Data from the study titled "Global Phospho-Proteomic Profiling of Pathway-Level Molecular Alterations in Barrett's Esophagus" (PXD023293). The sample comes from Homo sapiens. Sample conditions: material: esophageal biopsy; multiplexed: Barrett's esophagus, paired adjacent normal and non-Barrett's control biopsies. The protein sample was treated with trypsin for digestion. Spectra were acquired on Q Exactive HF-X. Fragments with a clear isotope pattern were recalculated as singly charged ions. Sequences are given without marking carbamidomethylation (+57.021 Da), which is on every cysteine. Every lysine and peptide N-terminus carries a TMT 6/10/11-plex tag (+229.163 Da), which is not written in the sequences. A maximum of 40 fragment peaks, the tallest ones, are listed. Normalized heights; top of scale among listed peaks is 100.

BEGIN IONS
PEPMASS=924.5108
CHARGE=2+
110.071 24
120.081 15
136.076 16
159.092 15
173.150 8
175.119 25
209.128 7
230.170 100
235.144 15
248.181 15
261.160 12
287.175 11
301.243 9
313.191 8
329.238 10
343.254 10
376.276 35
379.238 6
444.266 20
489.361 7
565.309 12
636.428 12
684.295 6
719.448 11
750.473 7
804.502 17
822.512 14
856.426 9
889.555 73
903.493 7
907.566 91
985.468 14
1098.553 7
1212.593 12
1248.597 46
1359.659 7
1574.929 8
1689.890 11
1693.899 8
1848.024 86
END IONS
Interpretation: VDSLN(-17.03)DEINFLK
Conf.: 0.70
Close rivals: anything else, probability 0.30
Observed mass: 1847.007 Da
Interpreted peaks: cleaved tag = 230.170 | parent+ = 1848.024 | y1+ = 376.276 | b2+ = 444.266 | imm. F = 120.081 | b7+ = 985.468 | y3+ = 636.428 | b9+ = 1212.593 | b1+ = 329.238 | b6+ = 856.426 | a1+ = 301.243 | y2+ = 489.361 | b8+ = 1098.553 | y4+ = 750.473 | b10+ = 1359.659